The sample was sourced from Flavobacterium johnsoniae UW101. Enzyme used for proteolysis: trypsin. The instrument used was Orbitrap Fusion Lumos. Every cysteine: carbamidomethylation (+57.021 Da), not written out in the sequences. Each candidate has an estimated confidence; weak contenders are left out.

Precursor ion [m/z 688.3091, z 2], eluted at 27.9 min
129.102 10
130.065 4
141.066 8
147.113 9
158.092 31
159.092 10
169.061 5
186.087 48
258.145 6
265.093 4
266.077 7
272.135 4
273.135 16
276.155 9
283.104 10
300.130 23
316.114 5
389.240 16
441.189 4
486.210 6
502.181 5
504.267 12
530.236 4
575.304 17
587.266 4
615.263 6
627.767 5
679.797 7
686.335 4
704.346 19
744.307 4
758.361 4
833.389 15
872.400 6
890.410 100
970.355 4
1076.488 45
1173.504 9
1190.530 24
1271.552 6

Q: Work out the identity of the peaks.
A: 147.113: y1 +K, 276.155: y2 +E, 389.240: y3 +L, 504.267: y4 +D, 575.304: y5 +A, 704.346: y6 +E, 833.389: y7 +E, 890.410: y8 +G, 1076.488: y9 +W, 1190.530: y10 +N, 186.087: b2 +NA, 300.130: b3 +N, 486.210: b4 +W, 129.102: y1-H2O, 258.145: y2-H2O, 686.335: y6-H2O, 872.400: y8-H2O, 530.236: y9-NH3²⁺, 1173.504: y10-NH3, 169.061: b2-NH3, 283.104: b3-NH3, 970.355: b9-NH3, 158.092: a2, 272.135: a3, 679.797: parent-NH3²⁺, 316.114: int. GEE, 159.092: imm W

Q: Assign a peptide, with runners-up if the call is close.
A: NANWGEEADLEK - very strong, 99%